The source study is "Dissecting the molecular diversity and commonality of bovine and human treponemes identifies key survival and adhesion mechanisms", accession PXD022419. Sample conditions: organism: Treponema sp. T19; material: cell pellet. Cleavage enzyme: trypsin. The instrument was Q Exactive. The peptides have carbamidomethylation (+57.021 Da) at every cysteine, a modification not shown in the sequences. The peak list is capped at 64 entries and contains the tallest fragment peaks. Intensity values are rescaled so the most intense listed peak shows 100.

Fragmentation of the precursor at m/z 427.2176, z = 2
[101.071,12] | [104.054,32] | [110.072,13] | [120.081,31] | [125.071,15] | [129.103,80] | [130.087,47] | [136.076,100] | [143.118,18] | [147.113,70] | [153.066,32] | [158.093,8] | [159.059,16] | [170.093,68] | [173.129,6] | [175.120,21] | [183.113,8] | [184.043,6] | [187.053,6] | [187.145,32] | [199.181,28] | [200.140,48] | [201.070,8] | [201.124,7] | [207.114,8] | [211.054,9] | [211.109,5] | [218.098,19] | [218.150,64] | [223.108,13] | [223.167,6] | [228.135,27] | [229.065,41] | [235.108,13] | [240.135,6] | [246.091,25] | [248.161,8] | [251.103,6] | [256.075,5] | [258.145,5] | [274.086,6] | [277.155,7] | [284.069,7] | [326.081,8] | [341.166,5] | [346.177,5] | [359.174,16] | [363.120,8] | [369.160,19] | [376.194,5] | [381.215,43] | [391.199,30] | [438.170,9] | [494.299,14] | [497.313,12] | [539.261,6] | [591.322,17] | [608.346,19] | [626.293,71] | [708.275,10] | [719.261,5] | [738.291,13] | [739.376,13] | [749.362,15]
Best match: NMNLYAK
Match probability: 99%
Mass error: +5.0 ppm
Cleavages seen: 6 of 6
Protein: Tetratricopeptide repeat protein (HMPREF9195_00105, A0AA87NNY9)
Residues: 116-122
Observed mass: 852.421 Da
Peak annotations: 147.113 is y1 | 218.150 is y2 | 381.215 is y3 | 494.299 is y4 | 608.346 is y5 | 739.376 is y6 | 246.091 is b2 | 129.103 is y1-18 | 130.087 is y1-17 | 200.140 is y2-18 | 201.124 is y2-17 | 591.322 is y5-17 | 229.065 is b2-17 | 218.098 is a2 | 359.174 is int. MNL | 391.199 is int. NLY | 104.054 is imm(M) | 136.076 is imm(Y)